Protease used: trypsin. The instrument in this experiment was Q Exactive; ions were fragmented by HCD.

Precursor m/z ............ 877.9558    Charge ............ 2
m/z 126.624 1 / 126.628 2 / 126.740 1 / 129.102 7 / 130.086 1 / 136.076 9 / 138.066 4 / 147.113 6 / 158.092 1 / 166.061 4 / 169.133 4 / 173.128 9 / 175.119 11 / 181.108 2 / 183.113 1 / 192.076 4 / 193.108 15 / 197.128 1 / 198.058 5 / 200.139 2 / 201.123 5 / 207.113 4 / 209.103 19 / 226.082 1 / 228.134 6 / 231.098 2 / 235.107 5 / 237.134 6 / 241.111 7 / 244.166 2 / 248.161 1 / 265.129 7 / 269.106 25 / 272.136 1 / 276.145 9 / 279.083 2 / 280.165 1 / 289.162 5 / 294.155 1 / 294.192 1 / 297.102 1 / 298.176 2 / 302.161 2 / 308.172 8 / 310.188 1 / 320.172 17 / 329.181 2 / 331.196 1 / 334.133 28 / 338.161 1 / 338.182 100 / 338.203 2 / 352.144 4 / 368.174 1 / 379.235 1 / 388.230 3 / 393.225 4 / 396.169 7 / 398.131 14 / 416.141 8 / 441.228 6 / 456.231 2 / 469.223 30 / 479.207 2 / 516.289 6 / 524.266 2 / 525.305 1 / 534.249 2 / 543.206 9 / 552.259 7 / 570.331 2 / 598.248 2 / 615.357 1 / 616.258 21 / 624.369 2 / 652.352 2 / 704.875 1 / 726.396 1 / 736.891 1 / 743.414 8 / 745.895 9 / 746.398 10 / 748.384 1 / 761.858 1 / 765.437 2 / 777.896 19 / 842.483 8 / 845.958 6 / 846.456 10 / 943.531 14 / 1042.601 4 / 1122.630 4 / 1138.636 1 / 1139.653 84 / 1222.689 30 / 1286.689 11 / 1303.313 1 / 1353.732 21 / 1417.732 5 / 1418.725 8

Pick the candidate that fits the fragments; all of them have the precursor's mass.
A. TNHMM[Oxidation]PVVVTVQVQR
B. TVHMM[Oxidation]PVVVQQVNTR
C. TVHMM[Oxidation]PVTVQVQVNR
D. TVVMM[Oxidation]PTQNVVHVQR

Option C. Ion matches (b and y): 1 for A, 13 for B, 18 for C and 3 for D.

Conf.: very high, 99%
Fragment assignments: 158.092 y1-NH3 | 169.133 internal PV-CO | 173.128 a2 | 175.119 y1 | 183.113 b2-H2O | 197.128 internal PV | 200.139 internal VQ-CO | 201.123 b2 | 228.134 internal VQ | 237.134 internal VH | 241.111 internal HM-CO | 269.106 internal HM | 272.136 y2-NH3 | 279.083 internal MM[Oxidation] | 280.165 internal PVT-H2O | 289.162 y2 | 298.176 internal PVT | 310.188 a3 | 320.172 b3-H2O | 329.181 internal TVQ | 338.182 b3 | 368.174 internal VHM | 388.230 y3 | 416.141 internal HMM[Oxidation] | 441.228 a4 | 469.223 b4 | 516.289 y4 | 525.305 internal PVTVQ | 552.259 b5-CH4SO | 570.331 y10++ | 598.248 b5-H2O | 615.357 y5 | 616.258 b5 | 624.369 internal PVTVQV | 726.396 y6-NH3 | 743.414 y6 | 745.895 y13-CH4SO++ | 746.398 y13-CH4SO++ iso1 | 748.384 b7-CH4SO | 777.896 y13++ | 842.483 y7 | 845.958 parent-CH4SO++ | 846.456 parent-CH4SO++ iso1 | 943.531 y8 | 1042.601 y9 | 1122.630 y10-NH3 | 1139.653 y10 | 1222.689 y11-CH4SO | 1286.689 y11 | 1353.732 y12-CH4SO | 1417.732 y12 | 1418.725 y12 iso1